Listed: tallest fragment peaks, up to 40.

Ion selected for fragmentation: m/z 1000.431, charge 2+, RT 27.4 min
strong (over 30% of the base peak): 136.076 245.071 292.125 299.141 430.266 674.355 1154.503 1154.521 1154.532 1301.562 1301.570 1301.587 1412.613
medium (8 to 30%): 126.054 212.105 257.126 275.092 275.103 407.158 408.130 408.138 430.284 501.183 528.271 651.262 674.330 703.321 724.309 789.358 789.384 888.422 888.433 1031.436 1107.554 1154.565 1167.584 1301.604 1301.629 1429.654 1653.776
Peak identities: 136.076 Y immonium, 1154.521 y(10), 1301.587 y(11), 1412.613 y(12)-NH3, 674.355 y(6), 1429.654 y(12), 430.284 y(4), 408.138 b(3), 528.271 y(5)-NH3, 789.384 y(7), 888.433 y(8)
ID: DEYYQFCYVDEDGVVR
Reliability: 99%
Modifications: none; Source protein: Calcium-binding and coiled-coil domain-containing protein 2 (CALCOCO2, Q13137); Neutral mass: 1998.847 Da

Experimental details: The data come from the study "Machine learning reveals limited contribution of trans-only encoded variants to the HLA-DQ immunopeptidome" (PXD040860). This one is from Homo sapiens. The sample: run type: fraction series; strain: IHW09061; material: HLA-homozygous B lymphoblastoid cells; medium: RPMI with 15% fetal bovine serum and sodium pyruvate; extract: HLA-DQ-bound peptides (SPVL3 antibody affinity eluate); fraction: RP-HPLC fraction 23. The analysis was done without digesting the sample with a protease. MS instrument: TripleTOF 5600.